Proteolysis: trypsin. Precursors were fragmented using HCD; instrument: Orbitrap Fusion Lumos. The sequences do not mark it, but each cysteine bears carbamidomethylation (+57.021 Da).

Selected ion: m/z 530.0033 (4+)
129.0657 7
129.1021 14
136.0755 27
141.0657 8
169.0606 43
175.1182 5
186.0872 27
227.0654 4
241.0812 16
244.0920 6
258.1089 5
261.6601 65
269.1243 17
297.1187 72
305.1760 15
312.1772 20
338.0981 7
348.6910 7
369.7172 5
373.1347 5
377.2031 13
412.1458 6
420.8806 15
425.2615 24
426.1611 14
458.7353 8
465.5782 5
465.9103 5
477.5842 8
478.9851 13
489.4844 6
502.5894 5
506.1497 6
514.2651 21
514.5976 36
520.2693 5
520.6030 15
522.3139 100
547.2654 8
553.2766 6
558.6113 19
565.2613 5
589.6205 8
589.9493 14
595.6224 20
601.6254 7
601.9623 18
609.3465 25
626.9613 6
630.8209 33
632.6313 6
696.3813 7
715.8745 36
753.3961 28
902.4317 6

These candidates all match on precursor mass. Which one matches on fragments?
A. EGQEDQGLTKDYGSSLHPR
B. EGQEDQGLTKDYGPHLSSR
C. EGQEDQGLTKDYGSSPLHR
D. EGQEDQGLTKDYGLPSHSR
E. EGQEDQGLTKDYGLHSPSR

Final answer: C, EGQEDQGLTKDYGSSPLHR.

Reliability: 0.99
Fragment matches:
522.3139	y4
297.1187	b3-H2O
261.6601	y4++
169.0606	b2-H2O
715.8745	y13++
630.8209	y11++
753.3961	y7
186.0872	internal-GQ
136.0755	imm. Y
609.3465	y5
425.2615	y3
312.1772	y2
558.6113	y15+++
305.1760	y5++
420.8806	y11+++
426.1611	b4-H2O
377.2031	y7++
458.7353	y8++
477.5842	y13+++
696.3813	y6
348.6910	y6++
601.6254	y16+++
244.0920	internal-DQ
175.1182	y1
520.2693	y14+++
373.1347	internal-QED
258.1089	internal-QE